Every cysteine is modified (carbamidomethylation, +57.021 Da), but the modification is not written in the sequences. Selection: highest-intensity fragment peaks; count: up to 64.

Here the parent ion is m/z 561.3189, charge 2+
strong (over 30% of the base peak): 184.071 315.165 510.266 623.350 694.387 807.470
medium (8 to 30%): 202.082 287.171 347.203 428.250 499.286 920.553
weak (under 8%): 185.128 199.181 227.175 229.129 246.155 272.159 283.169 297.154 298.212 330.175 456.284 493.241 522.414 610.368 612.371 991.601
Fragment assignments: {"y_2": 246.155, "y_3": 347.203, "y_4": 510.266, "y_5": 623.350, "y_6": 694.387, "y_7": 807.470, "y_8": 920.553, "y_9": 991.601, "b_2": 202.082, "b_3": 315.165, "b_4": 428.250, "b_5": 499.286, "b_6": 612.371, "y_2-NH3": 229.129, "y_3-NH3": 330.175, "y_4-NH3": 493.241, "b_2-H2O": 184.071, "b_3-H2O": 297.154, "a_3": 287.171, "internal AL": 185.128, "internal LL-CO": 199.181, "internal LL": 227.175, "internal ALL": 298.212}
Top hit: (carb)-SALLALYTAR
Estimated probability: 99%
Other candidates: none
Mods: carbamylation on the N-terminus; Elemental formula: C50H84N14O15; Calculated monoisotopic mass: 1120.6241 Da; Intensity explained: 97%; Bonds covered: 8 of 9; Protein: Inositol polyphosphate 4-phosphatase type II (INPP4B, O15327)

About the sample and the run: The sample originates from Homo sapiens. Sample conditions: strain: BT-474; material: cultured breast cancer cells; extract: full proteome, hydrophilic strong anion exchange fractionation; fraction: 2. The enzyme used for digestion was trypsin. The method of fragmentation was HCD.